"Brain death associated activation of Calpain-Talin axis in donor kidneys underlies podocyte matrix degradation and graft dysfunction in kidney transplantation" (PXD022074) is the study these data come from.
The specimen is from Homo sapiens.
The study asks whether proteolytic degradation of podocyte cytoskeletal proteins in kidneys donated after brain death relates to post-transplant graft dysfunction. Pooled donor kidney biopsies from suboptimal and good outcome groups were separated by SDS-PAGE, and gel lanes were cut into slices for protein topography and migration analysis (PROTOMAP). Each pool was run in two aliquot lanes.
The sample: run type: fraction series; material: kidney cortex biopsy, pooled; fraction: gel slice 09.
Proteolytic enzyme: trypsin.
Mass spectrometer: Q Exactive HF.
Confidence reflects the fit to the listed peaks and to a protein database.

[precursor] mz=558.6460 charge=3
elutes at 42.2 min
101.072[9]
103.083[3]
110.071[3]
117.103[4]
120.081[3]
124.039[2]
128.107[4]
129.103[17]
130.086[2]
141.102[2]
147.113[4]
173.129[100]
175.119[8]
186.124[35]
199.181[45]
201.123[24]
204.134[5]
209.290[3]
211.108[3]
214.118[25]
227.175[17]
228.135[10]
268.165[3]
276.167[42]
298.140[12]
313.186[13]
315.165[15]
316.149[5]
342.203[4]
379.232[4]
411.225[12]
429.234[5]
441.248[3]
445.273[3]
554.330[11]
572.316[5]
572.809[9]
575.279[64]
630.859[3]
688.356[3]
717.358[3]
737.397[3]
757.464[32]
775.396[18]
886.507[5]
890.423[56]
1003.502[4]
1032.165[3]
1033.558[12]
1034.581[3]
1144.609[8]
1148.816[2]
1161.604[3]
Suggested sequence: TVNVVQFEPSKGAIGK (almost certain, 99%)
Modifications: none | Molecular formula: C75H124N20O23 | Calculated monoisotopic mass: 1672.9148 Da | Precursor mass error: +0.8 ppm | Intensity explained: 49% | Species: Homo sapiens | Order not fixed by the main ion series: T1-V2, P9-K11, G12-I14
Peak labels:
101.072  imm Q
120.081  imm F
129.103  y1-H2O
130.086  y1-NH3
147.113  y1
173.129  a2
186.124  y2-H2O
201.123  b2
204.134  y2
298.140  b3-NH3
313.186  internal VNV
315.165  b3
379.232  y8(2+)
441.248  internal NVVQ
445.273  y5
554.330  internal PSKGAI
572.316  y11-H2O(2+)
572.809  y11-NH3(2+)
630.859  y12(2+)
737.397  y14(2+)
757.464  y8
886.507  y9
1033.558  y10
1144.609  y11-NH3
1161.604  y11